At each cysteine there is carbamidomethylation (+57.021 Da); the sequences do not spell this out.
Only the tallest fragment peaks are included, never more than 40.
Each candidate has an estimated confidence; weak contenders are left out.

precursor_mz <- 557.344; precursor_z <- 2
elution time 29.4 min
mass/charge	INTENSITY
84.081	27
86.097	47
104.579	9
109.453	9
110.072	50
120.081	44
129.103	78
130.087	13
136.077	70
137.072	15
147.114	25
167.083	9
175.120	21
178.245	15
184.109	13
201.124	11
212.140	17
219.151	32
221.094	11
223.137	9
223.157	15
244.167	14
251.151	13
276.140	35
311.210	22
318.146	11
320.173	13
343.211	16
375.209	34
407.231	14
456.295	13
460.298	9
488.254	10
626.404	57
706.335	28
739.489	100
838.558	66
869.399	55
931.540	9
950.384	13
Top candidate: M[Oxidation]KVIGIIPAR
Probability correct: 0.99
Chemical formula: C50H92N14O12S
Monoisotopic mass: 1112.6740 Da
Explained intensity: 42%
Bond coverage: 6 of 9
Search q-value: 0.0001
Source protein: 3-deoxy-manno-octulosonate cytidylyltransferase (kdsB, A0AAD1BKP8)
Position in protein: 3-12
Neutral mass: 1112.673 Da
Annotation: 84.08 immonium K-NH3 | 86.10 immonium L/I | 175.12 y1 | 212.14 b2-CH4SO | 276.14 b2 | 311.21 b3-CH4SO | 343.21 y3 | 375.21 b3 | 456.30 y4 | 626.40 y6 | 739.49 y7 | 838.56 y8

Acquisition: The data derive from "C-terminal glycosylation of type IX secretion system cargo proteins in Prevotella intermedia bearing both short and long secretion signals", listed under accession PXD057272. The biological material was derived from Prevotella intermedia ATCC 25611 = DSM 20706. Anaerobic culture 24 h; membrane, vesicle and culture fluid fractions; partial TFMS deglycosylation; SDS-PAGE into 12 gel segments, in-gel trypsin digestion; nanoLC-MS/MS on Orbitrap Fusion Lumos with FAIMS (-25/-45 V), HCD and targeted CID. Sample details: strain: ATCC 25611; medium: brain-heart infusion and tryptic soy broth with hemin, vitamin K and cysteine; time: 24 h growth. The enzyme used for digestion was trypsin. Instrument used: Orbitrap Fusion Lumos.